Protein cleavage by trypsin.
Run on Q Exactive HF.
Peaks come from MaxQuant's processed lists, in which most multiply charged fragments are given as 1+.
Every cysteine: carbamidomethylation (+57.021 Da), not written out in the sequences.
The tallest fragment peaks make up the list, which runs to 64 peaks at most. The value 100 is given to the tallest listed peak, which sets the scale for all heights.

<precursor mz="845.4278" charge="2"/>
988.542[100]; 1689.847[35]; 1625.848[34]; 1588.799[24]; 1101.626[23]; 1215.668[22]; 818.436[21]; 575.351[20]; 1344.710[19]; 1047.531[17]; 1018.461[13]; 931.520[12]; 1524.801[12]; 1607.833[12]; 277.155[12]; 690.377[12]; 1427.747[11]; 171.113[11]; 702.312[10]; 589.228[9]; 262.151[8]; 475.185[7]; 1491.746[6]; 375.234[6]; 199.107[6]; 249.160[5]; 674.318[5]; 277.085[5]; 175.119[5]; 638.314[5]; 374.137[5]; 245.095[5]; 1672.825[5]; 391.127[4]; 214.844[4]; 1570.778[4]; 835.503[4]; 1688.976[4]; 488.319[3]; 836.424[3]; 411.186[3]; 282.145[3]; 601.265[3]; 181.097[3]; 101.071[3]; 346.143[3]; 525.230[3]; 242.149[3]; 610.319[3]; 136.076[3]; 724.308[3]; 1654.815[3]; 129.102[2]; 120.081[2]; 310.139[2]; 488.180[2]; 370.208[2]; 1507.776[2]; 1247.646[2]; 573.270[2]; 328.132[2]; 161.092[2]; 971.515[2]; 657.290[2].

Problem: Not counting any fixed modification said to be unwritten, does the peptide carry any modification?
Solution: Yes, it is modified: oxidation on M3.

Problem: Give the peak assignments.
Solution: y1 at 175.119, y2 at 262.151, y3 at 375.234, y4 at 488.319, y5 at 575.351, y6 at 690.377, y7 at 818.436, y8 at 931.520, y9 at 988.542, y10 at 1101.626, y11 at 1215.668, y12 at 1344.710, y13 at 1491.746, y14 at 1588.799, b2 at 199.107, b3 at 346.143, b4 at 475.185, b5 at 589.228, b6 at 702.312, y9-NH3 at 971.515, y13-CH4SO at 1427.747, y14-CH4SO at 1524.801, y14-H2O at 1570.778, b2-H2O at 181.097, b3-CH4SO at 282.145, b3-H2O at 328.132, b4-CH4SO at 411.186, b5-CH4SO at 525.230, b6-CH4SO at 638.314, a2 at 171.113, a6 at 674.318, precursor-H2O^2 at 836.424, precursor at 1689.847, internal LQ at 242.149, internal PM(ox) at 245.095, internal M(ox)E at 277.085, internal PM(ox)E at 374.137, internal M(ox)EN at 391.127, internal PM(ox)EN at 488.180, internal PM(ox)ENI at 601.265, imm(Q) at 101.071

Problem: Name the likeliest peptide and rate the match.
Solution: TPM(ox)ENIGLQDSLLSR, probability 0.99